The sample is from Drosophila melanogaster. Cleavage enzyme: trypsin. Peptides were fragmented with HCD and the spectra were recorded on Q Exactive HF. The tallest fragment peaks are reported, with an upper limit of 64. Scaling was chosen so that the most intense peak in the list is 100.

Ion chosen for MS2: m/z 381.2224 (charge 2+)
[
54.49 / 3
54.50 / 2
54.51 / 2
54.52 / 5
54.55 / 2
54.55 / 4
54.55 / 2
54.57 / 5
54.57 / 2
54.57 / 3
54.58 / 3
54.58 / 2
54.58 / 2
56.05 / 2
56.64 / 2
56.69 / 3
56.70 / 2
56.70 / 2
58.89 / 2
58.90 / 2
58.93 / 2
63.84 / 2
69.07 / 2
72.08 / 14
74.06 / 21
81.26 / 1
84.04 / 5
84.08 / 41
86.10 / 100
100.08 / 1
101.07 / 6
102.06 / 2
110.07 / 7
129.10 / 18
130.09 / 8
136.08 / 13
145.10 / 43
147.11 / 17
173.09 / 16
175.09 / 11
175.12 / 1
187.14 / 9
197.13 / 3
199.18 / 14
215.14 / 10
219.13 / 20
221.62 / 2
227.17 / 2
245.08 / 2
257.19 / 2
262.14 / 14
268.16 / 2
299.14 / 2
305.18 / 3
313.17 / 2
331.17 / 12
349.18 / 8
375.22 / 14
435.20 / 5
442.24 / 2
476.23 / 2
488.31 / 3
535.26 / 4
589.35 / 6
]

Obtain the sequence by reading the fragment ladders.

The precursor at m/z 381.2224, charge 2+, has a neutral mass of 760.430 Da.

y-ion ladder, read starting at the C-terminus, from H2O plus a proton (19.018):
y1 147.11: +128.09 = K
y2 262.14: +115.03 = D
y3 375.22: +113.08 = L/I
y4 488.31: +113.09 = L/I
y5 589.35: +101.04 = T
The gap from the last y ion to the whole peptide (MH+) is 172.09, which corresponds to maybe A + T; order not shown

The steps fix (172.09 Da)TLLDK, where a mass stands for residues that they leave open. Any L could be I.

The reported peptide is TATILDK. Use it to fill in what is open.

Gap 172.09 -> TA (172.085)
Total: 760.433 Da calculated, 760.430 Da from the precursor.

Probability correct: 99%
Fragment annotation: 74.06 is a1 | 84.08 is imm K-NH3 | 86.10 is imm L/I | 129.10 is y1-H2O | 130.09 is y1-NH3 | 145.10 is a2 | 147.11 is y1 | 173.09 is b2 | 187.14 is internal TI-CO | 197.13 is internal TI-H2O | 199.18 is internal IL-CO | 215.14 is internal TI | 227.17 is internal IL | 262.14 is y2 | 375.22 is y3 | 488.31 is y4 | 589.35 is y5